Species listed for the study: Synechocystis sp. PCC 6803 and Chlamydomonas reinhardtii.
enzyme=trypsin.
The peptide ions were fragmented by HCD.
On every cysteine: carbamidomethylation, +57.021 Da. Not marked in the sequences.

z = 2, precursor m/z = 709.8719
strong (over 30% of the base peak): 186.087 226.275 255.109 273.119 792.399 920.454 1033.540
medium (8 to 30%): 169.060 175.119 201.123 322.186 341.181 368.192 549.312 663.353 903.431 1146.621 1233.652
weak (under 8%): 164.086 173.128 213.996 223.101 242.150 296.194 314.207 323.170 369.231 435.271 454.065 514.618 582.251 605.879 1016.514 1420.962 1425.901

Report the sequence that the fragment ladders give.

For the precursor at m/z 709.8719 in charge state 2+, the neutral mass is 1417.729 Da.

y series | from C-terminus | start H2O + H+ (19.018):
y1 175.119: +156.101 = R
y2 322.186: +147.067 = F
y3 435.271: +113.085 = L/I
y4 549.312: +114.041 = N
y5 663.353: +114.041 = N
y6 792.399: +129.046 = E
y7 920.454: +128.055 = Q
y8 1033.540: +113.086 = L/I
y9 1146.621: +113.081 = L/I
y10 1233.652: +87.031 = S
From: last y ion; to: whole peptide (MH+); difference: 185.08 = a gap that could be A + N, or G + Q

b series from the N-terminal end, starting value H+ (1.007):
b2 186.087: +185.080 = a gap that could be A + N, or G + Q
b3 273.119: +87.032 = S

Together the steps give <185.080>SLLQENNLFR, with each open stretch written as its mass. Leu and Ile weigh the same, so both are written L.

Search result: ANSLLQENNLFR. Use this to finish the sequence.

185.080 Da is AN, whose residues add up to 185.080.
The whole peptide comes to 1417.731 Da, against 1417.729 measured.

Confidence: firm
Ions assigned: b2-17 (169.060) | int. SL-28 (173.128) | y1 (175.119) | b2 (186.087) | int. SL (201.123) | int. LQ (242.150) | b3-18 (255.109) | b3 (273.119) | int. SLL-18 (296.194) | int. SLL (314.207) | y2 (322.186) | b4-18 (368.192) | y3 (435.271) | y4 (549.312) | y5 (663.353) | y6 (792.399) | y7-17 (903.431) | y7 (920.454) | y8-17 (1016.514) | y8 (1033.540) | y9 (1146.621) | y10 (1233.652)